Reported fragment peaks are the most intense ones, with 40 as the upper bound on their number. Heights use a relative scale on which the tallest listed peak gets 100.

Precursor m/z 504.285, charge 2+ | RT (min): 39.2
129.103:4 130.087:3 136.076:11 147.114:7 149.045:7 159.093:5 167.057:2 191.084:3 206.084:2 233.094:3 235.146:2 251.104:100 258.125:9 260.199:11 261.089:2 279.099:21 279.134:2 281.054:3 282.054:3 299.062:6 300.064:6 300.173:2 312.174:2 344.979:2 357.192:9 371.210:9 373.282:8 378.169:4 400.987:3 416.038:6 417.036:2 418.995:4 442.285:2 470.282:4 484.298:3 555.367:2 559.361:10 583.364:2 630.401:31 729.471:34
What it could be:
1. DYVAWLLK - 99%
Calculated mass: 1006.5488 Da
Peak annotations: 129.103 y1-H2O+ | 130.087 y1-NH3+ | 136.076 imm(Y) | 147.114 y1+ | 159.093 imm(W) | 251.104 a2+ | 258.125 int. AW | 260.199 y2+ | 261.089 b2-H2O+ | 279.099 b2+ | 300.173 int. WL | 357.192 int. VAW | 371.210 int. AWL | 373.282 y3+ | 378.169 b3+ | 470.282 int. VAWL | 484.298 int. AWLL | 559.361 y4+ | 630.401 y5+ | 729.471 y6+

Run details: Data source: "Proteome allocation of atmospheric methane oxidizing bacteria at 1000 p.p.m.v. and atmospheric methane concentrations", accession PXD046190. Species listed for the study: Methylocystis rosea SV97 and Methylocapsa palsarum. Lyophilized filter-grown cells sonicated in urea/SDC/TEAB, reduced with DTT, alkylated with IAA, digested with Lys-C and trypsin, SDC precipitated, C18 cleanup; label-free LC-MS/MS on Orbitrap Exploris 480. Conditions of this sample: strain: MG08; material: cells from filter culture. Digestion: trypsin. The peptide ions were fragmented by HCD; the mass spectrometer was Orbitrap Exploris 480.